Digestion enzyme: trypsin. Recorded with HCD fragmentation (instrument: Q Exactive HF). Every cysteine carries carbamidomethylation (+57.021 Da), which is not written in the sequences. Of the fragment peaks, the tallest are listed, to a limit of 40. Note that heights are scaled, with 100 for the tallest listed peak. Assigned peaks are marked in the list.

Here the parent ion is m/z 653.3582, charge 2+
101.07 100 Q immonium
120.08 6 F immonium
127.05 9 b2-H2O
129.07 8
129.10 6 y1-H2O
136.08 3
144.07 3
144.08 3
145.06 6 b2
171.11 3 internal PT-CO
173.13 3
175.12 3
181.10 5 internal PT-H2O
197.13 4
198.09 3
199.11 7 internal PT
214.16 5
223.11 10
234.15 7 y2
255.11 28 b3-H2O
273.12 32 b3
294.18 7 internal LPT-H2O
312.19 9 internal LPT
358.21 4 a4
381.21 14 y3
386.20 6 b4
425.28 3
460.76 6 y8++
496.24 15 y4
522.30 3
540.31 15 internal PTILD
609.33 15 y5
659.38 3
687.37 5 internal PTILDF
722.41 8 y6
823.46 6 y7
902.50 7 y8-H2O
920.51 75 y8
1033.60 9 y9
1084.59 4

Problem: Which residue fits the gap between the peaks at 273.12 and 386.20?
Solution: Gap: 113.08 | Match: leucine or isoleucine (L/I) | Residue mass: 113.08

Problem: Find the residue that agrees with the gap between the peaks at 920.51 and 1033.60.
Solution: Delta = 113.09; match: leucine or isoleucine (L/I) (residue mass 113.08).

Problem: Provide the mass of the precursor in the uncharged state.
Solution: A neutral mass of 1304.702 Da follows from (m/z − 1.00728) × 2.

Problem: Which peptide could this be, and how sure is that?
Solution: GSQLPTILDFSK
Estimated confidence: 99%

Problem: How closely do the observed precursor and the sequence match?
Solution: That is an error of +3.2 ppm, since the calculated m/z is 653.3561.